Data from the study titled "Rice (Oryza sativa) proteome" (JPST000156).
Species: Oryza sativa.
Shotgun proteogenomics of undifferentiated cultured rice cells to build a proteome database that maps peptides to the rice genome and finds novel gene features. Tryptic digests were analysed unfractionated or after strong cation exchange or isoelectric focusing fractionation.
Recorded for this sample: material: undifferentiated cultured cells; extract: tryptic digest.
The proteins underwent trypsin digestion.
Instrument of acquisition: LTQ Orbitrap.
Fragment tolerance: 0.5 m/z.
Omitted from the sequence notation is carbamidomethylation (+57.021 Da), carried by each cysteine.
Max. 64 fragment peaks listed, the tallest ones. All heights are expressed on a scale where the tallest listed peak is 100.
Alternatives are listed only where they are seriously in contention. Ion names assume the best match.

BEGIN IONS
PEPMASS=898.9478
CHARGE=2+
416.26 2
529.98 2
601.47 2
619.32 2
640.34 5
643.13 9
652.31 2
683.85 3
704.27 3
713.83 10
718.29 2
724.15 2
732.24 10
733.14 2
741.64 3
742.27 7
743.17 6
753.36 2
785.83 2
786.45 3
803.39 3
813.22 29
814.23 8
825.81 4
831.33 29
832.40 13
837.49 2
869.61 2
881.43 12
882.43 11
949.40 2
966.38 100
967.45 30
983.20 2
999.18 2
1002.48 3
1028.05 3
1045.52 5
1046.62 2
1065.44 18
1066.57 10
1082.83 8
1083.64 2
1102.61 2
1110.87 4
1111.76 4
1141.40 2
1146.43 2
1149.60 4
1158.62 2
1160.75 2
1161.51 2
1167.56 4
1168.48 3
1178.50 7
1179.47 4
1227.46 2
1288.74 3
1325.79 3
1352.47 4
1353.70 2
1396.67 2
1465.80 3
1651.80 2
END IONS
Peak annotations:
ion	m/z
y8	966.38
y9 +V	1065.44
y10 +L	1178.50
y12 +AF	1396.67
b6	619.32
b7 +L	732.24
b8 +V	831.33
b11 +PAF	1146.43
y8-NH3	949.40
a7	704.27
a8	803.39
b7 iso1	733.14
b8 iso1	832.40
y8 iso1	967.45
y9 iso1	1066.57
y10 iso1	1179.47
Proposed peptide: ASLEAFLVPAFEQSCK (almost certain)
Modified residues: only the fixed ones
Theoretical neutral mass: 1795.8815 Da
Mass error: -0.2 ppm
Share of listed intensity explained: 54%
Bonds covered: 5 of 15
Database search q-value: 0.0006
Precursor neutral mass: 1795.881 Da
Order taken from the database: A1-E4, A5-F6, P9-F11, E12-K16